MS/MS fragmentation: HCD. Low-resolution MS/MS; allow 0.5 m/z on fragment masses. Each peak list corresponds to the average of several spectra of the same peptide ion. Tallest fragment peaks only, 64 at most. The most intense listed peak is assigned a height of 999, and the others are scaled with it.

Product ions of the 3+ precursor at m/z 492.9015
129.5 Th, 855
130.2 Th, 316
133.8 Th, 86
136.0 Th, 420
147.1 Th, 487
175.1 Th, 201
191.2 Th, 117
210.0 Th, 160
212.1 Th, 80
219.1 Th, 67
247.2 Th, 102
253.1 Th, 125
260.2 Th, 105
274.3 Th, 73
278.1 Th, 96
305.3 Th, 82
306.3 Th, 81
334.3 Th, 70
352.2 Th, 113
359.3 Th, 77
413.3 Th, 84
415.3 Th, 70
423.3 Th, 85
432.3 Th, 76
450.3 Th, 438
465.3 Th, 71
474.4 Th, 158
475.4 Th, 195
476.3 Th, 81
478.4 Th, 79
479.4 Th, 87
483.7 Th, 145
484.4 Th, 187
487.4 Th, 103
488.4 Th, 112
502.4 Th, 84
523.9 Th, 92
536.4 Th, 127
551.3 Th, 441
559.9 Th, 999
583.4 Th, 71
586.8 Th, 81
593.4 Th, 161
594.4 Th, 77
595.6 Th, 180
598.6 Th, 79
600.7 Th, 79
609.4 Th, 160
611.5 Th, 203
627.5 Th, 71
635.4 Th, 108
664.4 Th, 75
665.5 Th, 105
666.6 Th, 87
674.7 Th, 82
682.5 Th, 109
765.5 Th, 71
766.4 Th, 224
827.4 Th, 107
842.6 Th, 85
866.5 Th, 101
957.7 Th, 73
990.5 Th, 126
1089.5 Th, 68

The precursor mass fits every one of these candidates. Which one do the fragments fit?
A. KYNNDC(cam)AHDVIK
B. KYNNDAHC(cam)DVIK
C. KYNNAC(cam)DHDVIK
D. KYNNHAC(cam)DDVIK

A
b and y ions matched in the spectrum: 20 for A, 16 for B, 17 for C and 14 for D.

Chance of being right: 99%
Fragment assignments:
m/z 147.1: y1
m/z 260.2: y2
m/z 359.3: y3
m/z 474.4: y4
m/z 611.5: y5
m/z 682.5: y6
m/z 842.6: y7
m/z 957.7: y8
m/z 479.4: y8^2
m/z 536.4: y9^2
m/z 674.7: y11^2
m/z 450.3: y11^3
m/z 635.4: b5
m/z 866.5: b7
m/z 559.9: b9^2
m/z 609.4: b10^2
m/z 130.2: y1-NH3
m/z 664.4: y6-H2O
m/z 274.3: b2-H2O
m/z 502.4: b8^2 or b4-H2O
m/z 593.4: y10^2 or y5-H2O
m/z 487.4: p-H2O^3
m/z 136.0: Imm-Y